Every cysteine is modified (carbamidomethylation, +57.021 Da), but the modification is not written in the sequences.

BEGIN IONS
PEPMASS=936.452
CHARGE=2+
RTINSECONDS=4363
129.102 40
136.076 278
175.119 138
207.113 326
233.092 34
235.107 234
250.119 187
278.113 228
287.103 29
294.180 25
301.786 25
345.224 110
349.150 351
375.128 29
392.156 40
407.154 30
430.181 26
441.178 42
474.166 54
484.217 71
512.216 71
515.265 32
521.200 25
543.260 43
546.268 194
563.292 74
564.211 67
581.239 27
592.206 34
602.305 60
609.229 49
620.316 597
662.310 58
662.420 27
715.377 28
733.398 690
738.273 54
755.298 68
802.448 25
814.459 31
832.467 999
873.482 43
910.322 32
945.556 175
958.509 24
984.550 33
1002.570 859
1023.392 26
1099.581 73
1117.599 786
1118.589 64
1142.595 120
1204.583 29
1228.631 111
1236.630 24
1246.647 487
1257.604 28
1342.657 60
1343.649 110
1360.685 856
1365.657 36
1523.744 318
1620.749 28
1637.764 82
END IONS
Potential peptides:
* AYNYNEDGIVLGW[+31.9898]GLR	fairly confident
Mods: dioxidation on W13 | Molecular formula: C84H122N22O27 | Theoretical neutral mass: 1870.8850 Da | Backbone bonds with an ion: 13 of 15 | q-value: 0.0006 | Protein's organism: Sordaria macrospora | Precursor neutral mass: 1870.889 Da | Order taken from the database: A1-Y2, G14-L15
Ion assignments: [(175.119, "y1"), (345.224, "y3"), (563.292, "y4"), (620.316, "y5"), (733.398, "y6"), (832.467, "y7"), (945.556, "y8"), (1002.570, "y9"), (1117.599, "y10"), (1246.647, "y11"), (1360.685, "y12"), (1523.744, "y13"), (235.107, "b2"), (349.150, "b3"), (512.216, "b4"), (755.298, "b6"), (546.268, "y4-NH3"), (1099.581, "y10-H2O"), (1228.631, "y11-H2O"), (1343.649, "y12-NH3"), (1620.749, "y14-NH3"), (609.229, "b5-NH3"), (738.273, "b6-NH3"), (910.322, "b8-NH3"), (207.113, "a2"), (484.217, "a4"), (250.119, "YN-CO internal"), (278.113, "YN internal"), (392.156, "NYN internal"), (407.154, "YNE internal"), (441.178, "YNY internal"), (521.200, "NYNE internal"), (136.076, "immonium Y")]

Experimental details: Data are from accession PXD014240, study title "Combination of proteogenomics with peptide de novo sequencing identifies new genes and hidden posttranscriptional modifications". Origin (species): Sordaria macrospora. Sample details: strain: R19027 (wild type); genotype: wild type; genome: PRJNA391581; material: mycelium; time: 7 days; medium: BMM liquid medium; method: trypsin digestion, pH 8. The peptides come from proteins digested with trypsin.